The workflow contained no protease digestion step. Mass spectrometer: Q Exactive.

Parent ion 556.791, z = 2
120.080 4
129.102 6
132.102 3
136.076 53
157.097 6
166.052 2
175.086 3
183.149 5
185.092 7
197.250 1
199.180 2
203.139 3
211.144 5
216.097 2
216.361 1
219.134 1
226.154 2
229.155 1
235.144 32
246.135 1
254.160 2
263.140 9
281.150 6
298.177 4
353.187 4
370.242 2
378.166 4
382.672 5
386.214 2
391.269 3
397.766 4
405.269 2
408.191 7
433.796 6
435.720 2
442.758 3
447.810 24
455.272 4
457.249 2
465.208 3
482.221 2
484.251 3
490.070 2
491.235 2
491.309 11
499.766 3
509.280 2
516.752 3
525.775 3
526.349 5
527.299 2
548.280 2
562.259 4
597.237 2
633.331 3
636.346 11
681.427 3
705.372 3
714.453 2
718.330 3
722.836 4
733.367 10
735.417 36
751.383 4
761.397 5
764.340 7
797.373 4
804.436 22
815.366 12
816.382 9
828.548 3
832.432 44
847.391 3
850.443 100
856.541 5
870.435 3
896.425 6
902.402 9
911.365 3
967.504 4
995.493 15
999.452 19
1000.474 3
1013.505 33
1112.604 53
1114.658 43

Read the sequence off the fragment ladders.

Precursor m/z 556.791 at 2+ works out to 1111.567 Da neutral mass.

From the C-terminus, the y series, with water plus one proton (19.018) as its origin:
y2 281.150: +262.132 = perhaps V + Y (order unknown)
y 636.346: +355.196 = unidentified residues
y 735.417: +99.071 = V
y 850.443: +115.026 = D
y 1013.505: +163.062 = Y
Interval from the last y ion to the full peptide (MH+): 99.07 = V

b ladder, starting at 1.007 for a proton, read from the N-terminus:
b2 263.140: +262.133 = perhaps V + Y (order unknown)
b3 378.166: +115.026 = D
b5 633.331: +255.165 = perhaps R + V (order unknown)
b6 761.397: +128.066 = Q
b7 832.432: +71.035 = A
b8 995.493: +163.061 = Y
From the end of the b ladder to the whole peptide (MH+, less water): 99.07 = V

Across the two ladders, b 633.331 to the complement of y 636.346: 156.09 = R

Matched peptide: VYDVRQAYV. Calculated mass: 1111.566 Da.

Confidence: secure
Fragment ions:
136.08	Imm-Y
235.14	a2
263.14	b2
281.15	y2
378.17	b3
455.27	VRQA internal
548.28	precursor-NH3(2+)
633.33	b5
636.35	y5
735.42	y6
761.40	b6
804.44	a7
832.43	b7
850.44	y7
967.50	a8
995.49	b8
1013.51	y8